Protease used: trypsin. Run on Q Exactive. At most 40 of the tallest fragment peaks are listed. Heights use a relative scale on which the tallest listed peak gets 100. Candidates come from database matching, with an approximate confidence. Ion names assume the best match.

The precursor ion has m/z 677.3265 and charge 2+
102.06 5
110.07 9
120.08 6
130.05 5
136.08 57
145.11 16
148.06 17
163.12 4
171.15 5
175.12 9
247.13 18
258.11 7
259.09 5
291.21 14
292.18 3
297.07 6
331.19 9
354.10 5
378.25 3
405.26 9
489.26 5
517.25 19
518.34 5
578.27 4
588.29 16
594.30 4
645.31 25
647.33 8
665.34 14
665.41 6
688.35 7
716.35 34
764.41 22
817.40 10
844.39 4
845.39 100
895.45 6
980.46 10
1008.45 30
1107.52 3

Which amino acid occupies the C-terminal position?
The residue is glutamate (E).

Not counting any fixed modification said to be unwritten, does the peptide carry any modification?
Yes, as follows: an iTRAQ 4-plex tag on the N-terminus.

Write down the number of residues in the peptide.
Its length is 11 residues.

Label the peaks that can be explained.
y1 at 148.06, y2 at 247.13, b1 at 331.19, b3 at 517.25, b4 at 588.29, b5 at 645.31, b6 at 716.35, b7 at 845.39, b8 at 1008.45, b9 at 1107.52, y1-H2O at 130.05, a3 at 489.26, a6 at 688.35, a7 at 817.40, a8 at 980.46, int(GEA) at 258.11, imm. E at 102.06, imm. Y at 136.08, tag ion at 145.11

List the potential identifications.
[+144.1021]-WGEAGAEYVVE (0.99)

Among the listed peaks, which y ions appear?
y1 and y2.